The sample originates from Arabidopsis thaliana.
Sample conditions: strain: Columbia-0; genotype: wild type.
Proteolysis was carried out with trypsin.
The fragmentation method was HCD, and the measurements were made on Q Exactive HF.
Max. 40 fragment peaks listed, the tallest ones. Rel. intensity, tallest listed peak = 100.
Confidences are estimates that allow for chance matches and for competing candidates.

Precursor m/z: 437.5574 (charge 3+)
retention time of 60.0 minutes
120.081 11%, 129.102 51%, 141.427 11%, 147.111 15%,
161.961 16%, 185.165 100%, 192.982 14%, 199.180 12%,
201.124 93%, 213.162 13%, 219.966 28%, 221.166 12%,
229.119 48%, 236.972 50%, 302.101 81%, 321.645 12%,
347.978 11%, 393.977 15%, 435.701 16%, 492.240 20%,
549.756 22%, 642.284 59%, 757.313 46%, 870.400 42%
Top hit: LVDLLDHENDK
Assignment confidence: 0.99
Elemental formula: C56H91N15O21
Calculated mass: 1309.6514 Da
Error: -0.8 ppm
Explained intensity: 67%
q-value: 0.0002
Neutral mass: 1309.650 Da
Residues whose order the peaks leave open: L1-V2, H7-D10
Ion assignments: 147.111 = y1 | 642.284 = y5 | 321.645 = y5(2+) | 757.313 = y6 | 870.400 = y7 | 435.701 = y7(2+) | 492.240 = y8(2+) | 549.756 = y9(2+) | 213.162 = b2 | 129.102 = y1-18 | 185.165 = a2 | 201.124 = internal DL-28 | 229.119 = internal DL